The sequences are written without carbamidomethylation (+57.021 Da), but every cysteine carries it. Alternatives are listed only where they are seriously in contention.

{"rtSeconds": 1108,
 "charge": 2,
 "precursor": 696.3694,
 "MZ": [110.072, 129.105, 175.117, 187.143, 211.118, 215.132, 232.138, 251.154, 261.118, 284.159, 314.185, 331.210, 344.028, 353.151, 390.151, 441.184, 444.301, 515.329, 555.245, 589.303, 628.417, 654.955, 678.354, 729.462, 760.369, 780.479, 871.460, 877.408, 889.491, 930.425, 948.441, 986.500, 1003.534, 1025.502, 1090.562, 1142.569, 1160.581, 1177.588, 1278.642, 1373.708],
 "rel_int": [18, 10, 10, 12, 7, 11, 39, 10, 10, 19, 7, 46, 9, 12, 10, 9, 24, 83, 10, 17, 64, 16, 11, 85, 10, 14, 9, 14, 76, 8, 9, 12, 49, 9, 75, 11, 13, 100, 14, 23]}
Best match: LTSSNCTIAIVGR
Confidence in the match: 99%
Modifications: only the fixed ones | Theoretical neutral mass: 1390.7238 Da | Precursor error: +0.3 ppm | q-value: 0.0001
Annotated peaks:
y1	175.117
a2	187.143
y2	232.138
b3-H2O	284.159
y3-NH3	314.185
y3	331.210
y5	515.329
y11++	589.303
y6	628.417
y7	729.462
b8	877.408
y8	889.491
b9-H2O	930.425
b9	948.441
y9-NH3	986.500
y9	1003.534
y10	1090.562
b11-H2O	1142.569
b11	1160.581
y11	1177.588
y12	1278.642

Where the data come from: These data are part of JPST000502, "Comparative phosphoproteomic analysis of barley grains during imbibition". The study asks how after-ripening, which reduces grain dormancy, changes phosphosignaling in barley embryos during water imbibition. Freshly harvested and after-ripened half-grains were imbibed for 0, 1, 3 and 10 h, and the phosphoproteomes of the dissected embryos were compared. Sample conditions: organism: Hordeum vulgare; strain: Golden Promise; material: embryo; extract: phosphopeptide enrichment (HAMMOC, titania). Proteolysis was carried out with trypsin. Spectra were acquired on TripleTOF 5600.